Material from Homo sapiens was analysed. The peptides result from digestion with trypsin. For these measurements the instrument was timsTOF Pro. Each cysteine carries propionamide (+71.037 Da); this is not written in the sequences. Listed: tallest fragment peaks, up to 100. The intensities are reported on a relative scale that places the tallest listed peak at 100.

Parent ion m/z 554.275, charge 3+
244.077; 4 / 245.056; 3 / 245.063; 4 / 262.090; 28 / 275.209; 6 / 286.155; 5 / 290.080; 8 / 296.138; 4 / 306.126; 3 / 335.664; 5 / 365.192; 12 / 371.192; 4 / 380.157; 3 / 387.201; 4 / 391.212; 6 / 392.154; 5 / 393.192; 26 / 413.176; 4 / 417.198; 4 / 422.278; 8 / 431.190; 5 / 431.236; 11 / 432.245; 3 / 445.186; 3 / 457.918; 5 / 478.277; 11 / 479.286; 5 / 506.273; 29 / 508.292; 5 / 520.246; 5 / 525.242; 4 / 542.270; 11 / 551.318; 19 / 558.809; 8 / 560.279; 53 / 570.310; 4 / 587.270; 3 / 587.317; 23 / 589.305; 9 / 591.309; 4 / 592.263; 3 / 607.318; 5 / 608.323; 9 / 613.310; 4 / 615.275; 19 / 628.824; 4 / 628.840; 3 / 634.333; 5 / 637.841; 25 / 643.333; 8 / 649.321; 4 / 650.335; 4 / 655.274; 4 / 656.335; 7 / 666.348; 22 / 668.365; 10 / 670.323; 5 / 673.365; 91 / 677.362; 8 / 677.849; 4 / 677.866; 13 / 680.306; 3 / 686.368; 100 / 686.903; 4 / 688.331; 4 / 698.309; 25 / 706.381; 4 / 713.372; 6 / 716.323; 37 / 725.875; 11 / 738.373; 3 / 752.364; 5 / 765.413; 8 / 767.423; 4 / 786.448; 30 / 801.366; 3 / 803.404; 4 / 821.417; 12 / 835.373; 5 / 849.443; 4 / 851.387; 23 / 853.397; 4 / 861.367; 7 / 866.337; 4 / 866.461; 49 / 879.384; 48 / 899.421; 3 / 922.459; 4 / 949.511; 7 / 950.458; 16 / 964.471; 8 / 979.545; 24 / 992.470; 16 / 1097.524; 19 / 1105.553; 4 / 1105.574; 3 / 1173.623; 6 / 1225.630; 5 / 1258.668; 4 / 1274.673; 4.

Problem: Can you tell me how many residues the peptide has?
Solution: Residue count: 14.

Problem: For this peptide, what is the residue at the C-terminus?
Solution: It is lysine (K).

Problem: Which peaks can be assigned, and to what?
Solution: y2 at 275.209, y3 at 422.278, y4 at 551.318, y5 at 666.348, y6 at 765.413, y7 at 866.461, y8 at 979.545, y9++ at 558.809, y10 at 1173.623, y10++ at 587.317, y11 at 1274.673, y11++ at 637.841, y12++ at 686.368, b2 at 290.080, y5-NH3 at 649.321, y7-NH3 at 849.443, y11-H2O++ at 628.840, y12-H2O++ at 677.362, y12-NH3++ at 677.849, internal-PTGHL at 506.273, internal-PTGHLT at 607.318

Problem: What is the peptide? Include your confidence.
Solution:
1. DCPTGHLTVDEFKK 99%